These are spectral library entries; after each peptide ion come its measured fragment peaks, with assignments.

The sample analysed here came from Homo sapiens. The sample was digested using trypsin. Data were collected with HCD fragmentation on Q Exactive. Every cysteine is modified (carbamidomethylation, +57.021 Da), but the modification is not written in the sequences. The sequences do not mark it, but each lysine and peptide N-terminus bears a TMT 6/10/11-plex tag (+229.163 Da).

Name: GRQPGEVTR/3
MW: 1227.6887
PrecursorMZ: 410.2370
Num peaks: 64
155.08 96 internal-PG
157.11 176 y1-H2O
158.09 319 y1-NH3
175.12 999 y1
181.10 115
187.07 92 internal-GE
201.14 195
209.09 62
222.15 459 b2++
230.17 565 whole tag
230.66 170
248.18 295
255.14 125
259.14 282 y2-NH3
269.15 103
272.17 129
272.18 318
276.17 215 y2
277.67 171 b3-NH3++
284.12 268 internal-PGE
286.18 175 b3++
287.19 210 b1
303.68 238
304.22 256
329.68 177 y6++
332.70 763
358.23 99
363.22 150 b5++
368.20 104
375.24 569 y3
380.74 882
381.23 241
383.19 100 internal-PGEV
389.74 397
393.23 102
395.56 124
398.27 190
401.27 223
402.24 769
413.74 548
426.27 803 b2-NH3
427.74 987 b6++
443.29 527 b2
463.27 351
477.27 198 b7++
486.27 150 y4-H2O
504.28 295 y4
507.31 110
519.29 96
526.33 291
532.31 185
536.29 319
537.30 381
543.29 108 y5-H2O
554.32 566 b3-NH3
561.30 847 y5
646.34 107
658.35 882 y6
662.37 109
663.37 162
691.37 108
769.38 129 y7-NH3
786.41 117 y7
837.44 94 b6-NH3
How sure: firm